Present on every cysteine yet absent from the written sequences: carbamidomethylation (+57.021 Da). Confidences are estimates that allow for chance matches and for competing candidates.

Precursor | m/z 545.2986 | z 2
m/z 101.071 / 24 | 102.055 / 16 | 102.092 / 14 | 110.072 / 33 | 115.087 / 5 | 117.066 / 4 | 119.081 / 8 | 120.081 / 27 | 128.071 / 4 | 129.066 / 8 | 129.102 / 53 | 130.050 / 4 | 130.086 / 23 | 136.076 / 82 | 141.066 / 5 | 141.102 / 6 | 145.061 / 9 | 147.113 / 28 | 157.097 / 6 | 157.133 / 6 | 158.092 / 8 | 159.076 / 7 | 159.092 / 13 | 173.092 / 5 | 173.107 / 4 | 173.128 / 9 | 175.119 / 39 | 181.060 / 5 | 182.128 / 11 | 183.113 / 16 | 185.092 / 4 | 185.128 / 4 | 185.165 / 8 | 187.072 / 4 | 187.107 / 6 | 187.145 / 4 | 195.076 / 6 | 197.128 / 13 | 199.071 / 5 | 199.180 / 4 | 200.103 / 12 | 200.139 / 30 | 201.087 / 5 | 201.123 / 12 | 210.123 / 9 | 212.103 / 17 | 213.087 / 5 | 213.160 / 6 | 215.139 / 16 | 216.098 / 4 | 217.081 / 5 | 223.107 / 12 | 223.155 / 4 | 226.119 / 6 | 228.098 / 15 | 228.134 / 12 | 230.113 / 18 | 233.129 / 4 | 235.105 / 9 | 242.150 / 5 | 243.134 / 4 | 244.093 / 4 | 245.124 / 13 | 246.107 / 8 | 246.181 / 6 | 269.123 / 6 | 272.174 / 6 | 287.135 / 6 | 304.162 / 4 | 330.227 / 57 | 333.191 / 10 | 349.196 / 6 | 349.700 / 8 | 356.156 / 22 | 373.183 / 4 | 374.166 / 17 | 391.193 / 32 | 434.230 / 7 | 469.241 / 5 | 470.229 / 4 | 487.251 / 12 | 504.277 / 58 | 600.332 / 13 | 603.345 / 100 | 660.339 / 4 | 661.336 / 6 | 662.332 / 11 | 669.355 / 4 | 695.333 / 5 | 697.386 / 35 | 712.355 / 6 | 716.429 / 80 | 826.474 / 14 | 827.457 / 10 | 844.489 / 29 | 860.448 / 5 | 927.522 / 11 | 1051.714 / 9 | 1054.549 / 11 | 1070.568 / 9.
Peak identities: 175.119 y1 +R; 304.162 y2 +E; 391.193 y3 +S; 504.277 y4 +L; 603.345 y5 +V; 716.429 y6 +I; 844.489 y7 +Q; 145.061 b2 +SG; 246.107 b3 +T; 374.166 b4 +Q; 487.251 b5 +I; 158.092 y1-17; 287.135 y2-17; 373.183 y3-18; 826.474 y7-18; 827.457 y7-17; 927.522 y8-18; 228.098 b3-18; 356.156 b4-18; 469.241 b5-18; 470.229 b5-17; 117.066 a2; 101.071 Imm-Q; 102.055 Imm-E
ID: SGTQIVLSER
Chance of being right: 99%
Not ruled out: n/a
Monoisotopic mass: 1088.5826 Da
Precursor mass error: +0.1 ppm
Explained intensity: 38%
Bonds covered: 8 of 9
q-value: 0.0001
Species: Danio rerio
Observed mass: 1088.583 Da
Stretches of unproven order: S1-G2

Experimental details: Species: Danio rerio. Proteins were proteolysed with trypsin. The instrument was Q Exactive. Fragments with a clear isotope pattern were recalculated as singly charged ions.